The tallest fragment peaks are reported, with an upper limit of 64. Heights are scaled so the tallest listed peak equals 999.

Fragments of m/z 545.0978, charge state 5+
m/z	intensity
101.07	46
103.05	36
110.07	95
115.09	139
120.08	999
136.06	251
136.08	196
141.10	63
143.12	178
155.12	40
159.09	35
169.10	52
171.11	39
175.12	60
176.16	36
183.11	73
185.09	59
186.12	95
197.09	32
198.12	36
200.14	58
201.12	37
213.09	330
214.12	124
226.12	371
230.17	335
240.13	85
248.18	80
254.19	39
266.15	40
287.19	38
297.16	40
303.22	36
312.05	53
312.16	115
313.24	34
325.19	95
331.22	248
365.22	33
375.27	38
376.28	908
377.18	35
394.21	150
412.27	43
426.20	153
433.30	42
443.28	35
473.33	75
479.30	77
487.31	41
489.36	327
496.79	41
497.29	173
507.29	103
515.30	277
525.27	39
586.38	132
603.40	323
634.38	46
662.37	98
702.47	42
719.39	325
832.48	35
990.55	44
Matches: {"[TMT6plex]-TPSFGISAPQVS[Phospho]IPDVNVNLK[TMT6plex]": 0.75, "[TMT6plex]-TPSFGIS[Phospho]APQVSIPDVNVNLK[TMT6plex]": 0.25}
The peaks do not settle the modification site.
Observed mass: 2720.453 Da
Assignments (top candidate):
376.28	y1+
489.36	y2+
603.40	y3+
702.47	y4+
331.22	b1+
515.30	b3+
662.37	b4+
719.39	b5+
832.48	b6+
990.55	b8+
586.38	y3-NH3+
507.29	y7-NH3++
497.29	b3-H2O+
303.22	a1+
487.31	a3+
634.38	a4+
141.10	int AP-CO
143.12	int GI-CO
169.10	int AP
171.11	int GI
183.11	int IS-H2O
185.09	int PS
186.12	int VN-CO
198.12	int PQ-CO
201.12	int IS
213.09	int PD
214.12	int VN
226.12	int PQ
297.16	int APQ
312.16	int PDV
325.19	int PQV
426.20	int PDVN
525.27	int PDVNV
101.07	immonium Q
120.08	immonium F
230.17	intact tag

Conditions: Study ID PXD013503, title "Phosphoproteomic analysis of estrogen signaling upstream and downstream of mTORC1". Material from Homo sapiens was analysed. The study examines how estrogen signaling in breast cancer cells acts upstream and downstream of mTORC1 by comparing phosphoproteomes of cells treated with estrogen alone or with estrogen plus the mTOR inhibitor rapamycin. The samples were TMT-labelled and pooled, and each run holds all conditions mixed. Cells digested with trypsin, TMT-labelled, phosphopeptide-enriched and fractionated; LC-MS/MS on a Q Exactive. Experimental condition: strain: MCF-7; material: cells; mixed conditions: estrogen; estrogen plus rapamycin. MS instrument: Q Exactive.